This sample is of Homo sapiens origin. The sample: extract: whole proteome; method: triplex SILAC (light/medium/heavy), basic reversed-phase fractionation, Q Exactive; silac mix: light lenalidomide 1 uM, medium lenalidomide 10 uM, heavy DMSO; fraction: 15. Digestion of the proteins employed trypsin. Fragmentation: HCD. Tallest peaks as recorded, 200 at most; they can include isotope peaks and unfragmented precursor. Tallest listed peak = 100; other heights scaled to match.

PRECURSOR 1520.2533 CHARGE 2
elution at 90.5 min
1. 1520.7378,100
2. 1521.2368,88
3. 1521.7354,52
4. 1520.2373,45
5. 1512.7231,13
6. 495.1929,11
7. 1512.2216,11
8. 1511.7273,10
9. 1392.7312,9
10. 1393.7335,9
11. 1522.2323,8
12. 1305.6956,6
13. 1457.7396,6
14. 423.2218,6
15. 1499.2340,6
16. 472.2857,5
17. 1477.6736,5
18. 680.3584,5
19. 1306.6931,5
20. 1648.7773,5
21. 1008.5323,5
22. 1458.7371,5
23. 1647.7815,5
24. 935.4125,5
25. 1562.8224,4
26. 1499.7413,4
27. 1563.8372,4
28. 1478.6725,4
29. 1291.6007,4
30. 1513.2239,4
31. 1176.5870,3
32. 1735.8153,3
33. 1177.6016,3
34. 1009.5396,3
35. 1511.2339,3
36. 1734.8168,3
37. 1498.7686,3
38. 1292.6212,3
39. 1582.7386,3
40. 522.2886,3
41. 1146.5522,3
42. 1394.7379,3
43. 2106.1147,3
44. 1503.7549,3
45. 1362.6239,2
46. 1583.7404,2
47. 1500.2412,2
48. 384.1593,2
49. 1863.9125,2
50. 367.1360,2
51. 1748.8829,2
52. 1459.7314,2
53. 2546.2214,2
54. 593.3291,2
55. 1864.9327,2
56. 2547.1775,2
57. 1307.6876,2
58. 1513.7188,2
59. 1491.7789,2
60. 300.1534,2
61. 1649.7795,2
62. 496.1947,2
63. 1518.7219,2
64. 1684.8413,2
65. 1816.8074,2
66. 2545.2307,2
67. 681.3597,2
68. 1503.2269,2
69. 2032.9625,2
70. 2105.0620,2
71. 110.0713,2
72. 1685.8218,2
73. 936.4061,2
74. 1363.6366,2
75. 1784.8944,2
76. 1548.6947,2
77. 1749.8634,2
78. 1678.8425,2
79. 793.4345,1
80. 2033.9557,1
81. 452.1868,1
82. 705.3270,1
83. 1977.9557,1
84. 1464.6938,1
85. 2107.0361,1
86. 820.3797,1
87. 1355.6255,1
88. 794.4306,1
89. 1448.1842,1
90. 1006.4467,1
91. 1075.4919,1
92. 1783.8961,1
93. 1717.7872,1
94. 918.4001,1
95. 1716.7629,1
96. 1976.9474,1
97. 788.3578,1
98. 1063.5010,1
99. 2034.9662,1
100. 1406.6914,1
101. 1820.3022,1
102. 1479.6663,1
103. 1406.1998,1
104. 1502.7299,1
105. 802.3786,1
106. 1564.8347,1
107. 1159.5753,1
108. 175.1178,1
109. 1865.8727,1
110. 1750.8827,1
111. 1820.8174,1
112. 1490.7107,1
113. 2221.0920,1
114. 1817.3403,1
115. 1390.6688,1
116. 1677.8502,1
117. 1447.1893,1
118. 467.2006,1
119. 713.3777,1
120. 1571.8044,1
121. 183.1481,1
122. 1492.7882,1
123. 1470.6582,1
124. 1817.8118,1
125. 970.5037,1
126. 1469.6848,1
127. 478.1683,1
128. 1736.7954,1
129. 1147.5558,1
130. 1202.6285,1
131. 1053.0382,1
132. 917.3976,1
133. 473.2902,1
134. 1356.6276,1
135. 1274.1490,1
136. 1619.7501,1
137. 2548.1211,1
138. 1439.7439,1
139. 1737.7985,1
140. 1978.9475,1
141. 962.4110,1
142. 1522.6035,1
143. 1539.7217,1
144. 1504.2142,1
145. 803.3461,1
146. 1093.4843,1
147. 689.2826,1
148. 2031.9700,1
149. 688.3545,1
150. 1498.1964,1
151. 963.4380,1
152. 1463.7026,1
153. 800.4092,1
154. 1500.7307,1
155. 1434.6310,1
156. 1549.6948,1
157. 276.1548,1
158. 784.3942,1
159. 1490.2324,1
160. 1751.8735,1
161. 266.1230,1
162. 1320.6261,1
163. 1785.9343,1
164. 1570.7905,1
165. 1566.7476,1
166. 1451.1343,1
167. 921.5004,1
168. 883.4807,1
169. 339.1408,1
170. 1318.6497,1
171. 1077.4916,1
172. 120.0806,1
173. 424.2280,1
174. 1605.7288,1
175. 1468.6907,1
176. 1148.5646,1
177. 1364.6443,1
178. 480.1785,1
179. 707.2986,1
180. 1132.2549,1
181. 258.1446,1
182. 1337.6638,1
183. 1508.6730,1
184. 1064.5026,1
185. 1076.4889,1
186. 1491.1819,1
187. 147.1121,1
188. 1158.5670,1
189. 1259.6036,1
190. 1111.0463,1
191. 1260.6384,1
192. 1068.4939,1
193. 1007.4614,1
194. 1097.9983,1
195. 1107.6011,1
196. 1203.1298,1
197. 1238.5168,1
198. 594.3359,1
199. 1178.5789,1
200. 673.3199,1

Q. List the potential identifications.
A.
- FNGSTEALDKLDADAVSPTVSQLSAVFEK (prob. 99%)

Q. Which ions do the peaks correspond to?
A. 120.0806 (immonium F); 147.1121 (y1); 258.1446 (y2-H2O); 276.1548 (y2); 300.1534 (internal ALD); 423.2218 (y3); 424.2280 (y3+i); 522.2886 (y4); 593.3291 (y5); 594.3359 (y5+i); 680.3584 (y6); 681.3597 (y6+i); 689.2826 (b7-H2O); 707.2986 (b7); 793.4345 (y7); 794.4306 (y7+i); 802.3786 (b8-H2O); 803.3461 (b8-NH3); 820.3797 (b8); 917.3976 (b9-H2O); 918.4001 (b9-NH3); 921.5004 (y8); 935.4125 (b9); 1008.5323 (y9); 1009.5396 (y9+i); 1053.0382 (y20²⁺); 1063.5010 (b10); 1064.5026 (b10+i); 1107.6011 (y10); 1158.5670 (b11-H2O); 1159.5753 (b11-NH3); 1176.5870 (b11); 1202.6285 (y23²⁺); 1203.1298 (y23²⁺+i); 1259.6036 (b25²⁺); 1291.6007 (b12); 1305.6956 (y12); 1306.6931 (y12+i); 1307.6876 (y12+2i); 1362.6239 (b13); 1363.6366 (b13+i); 1364.6443 (b13+2i); 1392.7312 (y13); 1393.7335 (y13+i); 1394.7379 (y13+2i); 1447.1893 (b28²⁺); 1477.6736 (b14); 1478.6725 (b14+i); 1479.6663 (b14+2i); 1491.7789 (y14); 1492.7882 (y14+i); 1511.2339 (prec-H2O²⁺); 1511.7273 (prec-NH3²⁺); 1512.2216 (prec-NH3²⁺+i); 1512.7231 (prec-NH3²⁺+2i); 1513.2239 (prec-NH3²⁺+3i); 1548.6947 (b15); 1549.6948 (b15+i); 1562.8224 (y15); 1563.8372 (y15+i); 1564.8347 (y15+2i); 1647.7815 (b16); 1648.7773 (b16+i); 1649.7795 (b16+2i); 1677.8502 (y16); 1678.8425 (y16+i); 1717.7872 (b17-NH3); 1734.8168 (b17); 1735.8153 (b17+i); 1748.8829 (y17); 1863.9125 (y18); 2031.9700 (b20); 2105.0620 (y20)

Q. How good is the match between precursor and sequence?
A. The calculated value is m/z 1520.2615, and the resulting error is -5.4 ppm.

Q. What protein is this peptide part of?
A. Neurabin-2 (PPP1R9B, Q96SB3), residues 189 to 217.

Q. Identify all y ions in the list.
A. y1, y2, y3, y4, y5, y6, y7, y8, y9, y10, y12, y13, y14, y15, y16, y17, y18, y20 and y23.

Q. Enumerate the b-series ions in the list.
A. b7, b8, b9, b10, b11, b12, b13, b14, b15, b16, b17, b20, b25 and b28.